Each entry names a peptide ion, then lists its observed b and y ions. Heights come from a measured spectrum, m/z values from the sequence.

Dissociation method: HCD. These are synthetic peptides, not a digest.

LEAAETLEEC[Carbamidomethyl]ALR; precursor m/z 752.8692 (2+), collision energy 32
175.12,75% <y1+>;
243.13,100% <b2+>;
288.20,20% <y2+>;
314.17,53% <b3+>;
359.24,16% <y3+>;
519.27,38% <y4+>;
648.31,25% <y5+>;
777.36,68% <y6+>;
890.44,48% <y7+>;
991.49,79% <y8+>;
1120.53,34% <y9+>;
1191.57,25% <y10+>;
1262.60,64% <y11+>

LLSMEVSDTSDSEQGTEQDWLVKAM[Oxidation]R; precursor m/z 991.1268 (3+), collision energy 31
175.12,37% <y1+>;
227.18,100% <b2+>;
314.21,83% <b3+>;
322.15,17% <y2+>;
393.19,65% <y3+>;
460.26,6% <y7++>;
521.29,94% <y4+>;
574.29,22% <b5+>;
620.35,40% <y5+>;
725.36,8% <y12++>;
733.44,28% <y6+>;
789.39,14% <y13++>;
853.91,7% <y14++>;
875.42,6% <b8+>;
897.43,27% <y15++>;
919.52,48% <y7+>;
954.94,16% <y16++>;
998.46,23% <y17++>;
1034.55,15% <y8+>;
1048.98,29% <y18++>;
1106.49,17% <y19++>;
1150.01,63% <y20++>;
1162.60,19% <y9+>;
1199.55,38% <y21++>;
1264.07,17% <y22++>;
1265.56,8% <b12+>;
1291.65,17% <y10+>;
1373.10,22% <y24++>;
1392.69,9% <y11+>;
1449.72,32% <y12+>

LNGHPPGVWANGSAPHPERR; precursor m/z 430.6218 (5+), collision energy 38
175.12,100% <y1+>;
228.13,5% <b2+>;
264.48,7% <y6+++>;
279.16,20% <y4++>;
331.22,15% <y2+>;
347.69,23% <y5++>;
396.22,63% <y6++>;
422.21,18% <b4+>;
431.74,25% <y7++>;
475.25,13% <y8++>;
503.76,36% <y9++>;
519.27,7% <b5+>;
557.32,38% <y4+>;
560.78,26% <y10++>;
596.30,16% <y11++>;
673.34,16% <b7+>;
694.37,7% <y5+>;
772.41,26% <b8+>

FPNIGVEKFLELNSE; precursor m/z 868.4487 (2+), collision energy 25
148.06,10% <y1+>;
235.09,41% <y2+>;
245.13,20% <b2+>;
349.14,45% <y3+>;
359.17,36% <b3+>;
462.22,26% <y4+>;
472.26,59% <b4+>;
529.28,12% <b5+>;
591.26,19% <y5+>;
628.35,30% <b6+>;
637.84,13% <b11++>;
694.38,31% <b12++>;
704.35,7% <y6+>;
746.39,6% <y13++>;
751.41,60% <b13++>;
757.39,17% <b7+>;
794.91,100% <y14++>;
794.92,100% <b14++>;
851.41,18% <y7+>;
885.48,11% <b8+>;
979.51,13% <y8+>;
1032.55,12% <b9+>;
1108.55,22% <y9+>;
1145.64,29% <b10+>;
1207.62,8% <y10+>;
1264.64,60% <y11+>;
1274.68,35% <b11+>;
1377.73,12% <y12+>;
1387.76,38% <b12+>;
1491.77,16% <y13+>;
1501.80,6% <b13+>

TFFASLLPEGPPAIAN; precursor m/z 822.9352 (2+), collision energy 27
133.06,1% <y1+>;
204.10,7% <y2+>;
249.12,6% <b2+>;
317.18,1% <y3+>;
396.19,8% <b3+>;
467.23,6% <b4+>;
485.27,2% <y5+>;
554.26,3% <b5+>;
582.32,14% <y6+>;
639.35,15% <y7+>;
667.34,21% <b6+>;
780.43,20% <b7+>;
865.44,100% <y9+>;
978.53,14% <y10+>;
1063.55,5% <b10+>;
1328.69,5% <b13+>

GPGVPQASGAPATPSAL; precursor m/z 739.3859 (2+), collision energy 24
132.10,3% <y1+>;
155.08,1% <b2+>;
203.14,7% <y2+>;
212.10,3% <b3+>;
290.17,3% <y3+>;
311.17,18% <b4+>;
387.22,100% <y4+>;
488.27,11% <y5+>;
536.28,2% <b6+>;
607.32,7% <b7+>;
656.36,31% <y7+>;
694.35,5% <b8+>;
727.40,1% <y8+>;
751.37,2% <b9+>;
784.42,2% <y9+>;
822.41,30% <b10+>;
871.45,2% <y10+>;
919.46,1% <b11+>;
942.49,1% <y11+>;
990.50,14% <b12+>;
1091.55,72% <b13+>;
1167.60,11% <y13+>;
1275.63,4% <b15+>;
1346.67,1% <b16+>

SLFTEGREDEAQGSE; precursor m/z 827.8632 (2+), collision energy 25
148.06,74% <y1+>;
201.12,66% <b2+>;
235.09,54% <y2+>;
292.11,56% <y3+>;
348.19,30% <b3+>;
420.17,48% <y4+>;
449.24,14% <b4+>;
491.21,23% <y5+>;
578.28,6% <b5+>;
582.76,24% <b10++>;
603.75,1% <y11++>;
618.28,18% <b11++>;
620.25,4% <y6+>;
635.30,1% <b6+>;
654.27,10% <y12++>;
682.31,19% <b12++>;
710.82,36% <b13++>;
727.81,14% <y13++>;
735.28,2% <y7+>;
754.34,8% <b14++>;
784.35,1% <y14++>;
791.40,13% <b7+>;
864.32,1% <y8+>;
920.45,12% <b8+>;
1020.42,5% <y9+>;
1035.47,34% <b9+>;
1077.44,43% <y10+>;
1164.52,70% <b10+>;
1206.49,26% <y11+>;
1235.55,100% <b11+>;
1307.53,44% <y12+>;
1363.61,98% <b12+>;
1420.63,28% <b13+>;
1454.60,21% <y13+>;
1507.67,4% <b14+>

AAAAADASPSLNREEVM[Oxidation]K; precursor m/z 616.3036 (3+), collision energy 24
143.08,30% <b2+>;
147.11,1% <y1+>;
214.12,34% <b3+>;
285.16,23% <b4+>;
294.15,2% <y2+>;
356.19,9% <b5+>;
393.22,1% <y3+>;
471.22,4% <b6+>;
522.26,1% <y4+>;
542.26,2% <b7+>;
609.81,15% <y10++>;
629.29,1% <b8+>;
653.33,21% <y11++>;
688.85,30% <y12++>;
746.36,64% <y13++>;
781.88,100% <y14++>;
817.40,50% <y15++>;
852.91,44% <y16++>;
888.43,3% <y17++>;
921.45,1% <y7+>;
1218.61,1% <y10+>

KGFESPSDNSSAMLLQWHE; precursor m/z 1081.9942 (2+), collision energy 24
285.12,100% <y2+>;
333.19,5% <b3+>;
462.23,28% <b4+>;
471.20,71% <y3+>;
549.27,41% <b5+>;
599.26,42% <y4+>;
646.32,3% <b6+>;
669.79,7% <b13++>;
712.34,37% <y5+>;
726.33,13% <b14++>;
733.35,6% <b7+>;
782.87,13% <b15++>;
807.86,13% <y14++>;
825.43,19% <y6+>;
846.90,13% <b16++>;
848.38,49% <b8+>;
851.38,8% <y15++>;
939.94,20% <b17++>;
956.47,16% <y7+>;
962.42,7% <b9+>;
989.44,6% <y17++>;
1008.47,97% <b18++>;
1017.95,32% <y18++>;
1027.50,9% <y8+>;
1049.45,11% <b10+>;
1114.54,10% <y9+>;
1136.49,4% <b11+>;
1201.57,6% <y10+>;
1207.52,11% <b12+>;
1315.61,18% <y11+>;
1338.56,8% <b13+>;
1451.65,8% <b14+>;
1564.73,6% <b15+>;
1614.72,4% <y14+>

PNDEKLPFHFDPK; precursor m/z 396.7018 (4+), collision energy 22
147.11,6% <y1+>;
212.10,3% <b2+>;
244.17,79% <y2+>;
292.64,2% <b5++>;
296.49,1% <y7+++>;
327.13,21% <b3+>;
349.18,13% <b6++>;
360.18,2% <b9+++>;
397.71,1% <b7++>;
419.89,2% <y10+++>;
444.22,3% <y7++>;
447.55,100% <b11+++>;
456.17,5% <b4+>;
458.23,1% <y11+++>;
471.24,1% <b8++>;
496.25,1% <y12+++>;
500.77,1% <y8++>;
506.26,2% <y4+>;
539.77,4% <b9++>;
584.27,9% <b5+>;
643.32,1% <y5+>;
670.82,2% <b11++>;
697.35,3% <b6+>

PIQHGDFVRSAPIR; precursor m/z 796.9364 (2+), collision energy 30
175.12,100% <y1+>;
211.14,24% <b2+>;
339.20,43% <b3+>;
385.26,21% <y3+>;
456.29,14% <y4+>;
473.29,34% <y8++>;
476.26,17% <b4+>;
530.80,5% <y9++>;
533.28,8% <b5+>;
543.32,23% <y5+>;
559.31,9% <y10++>;
604.81,5% <b11++>;
627.84,22% <y11++>;
648.31,74% <b6+>;
653.34,13% <b12++>;
691.87,24% <y12++>;
709.88,11% <b13++>;
748.41,14% <y13++>;
795.38,8% <b7+>;
894.45,7% <b8+>;
945.56,71% <y8+>;
1050.55,14% <b9+>;
1117.61,5% <y10+>;
1137.58,5% <b10+>;
1208.62,9% <b11+>;
1418.75,33% <b13+>

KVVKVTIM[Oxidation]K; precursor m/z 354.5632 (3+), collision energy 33
147.11,27% <y1+>;
228.17,56% <b2+>;
294.15,100% <y2+>;
327.24,34% <b3+>;
368.23,18% <y6++>;
407.23,31% <y3+>;
417.76,9% <y7++>;
455.33,10% <b4+>;
467.29,5% <y8++>;
508.28,56% <y4+>;
607.35,37% <y5+>;
735.44,25% <y6+>;
834.51,6% <y7+>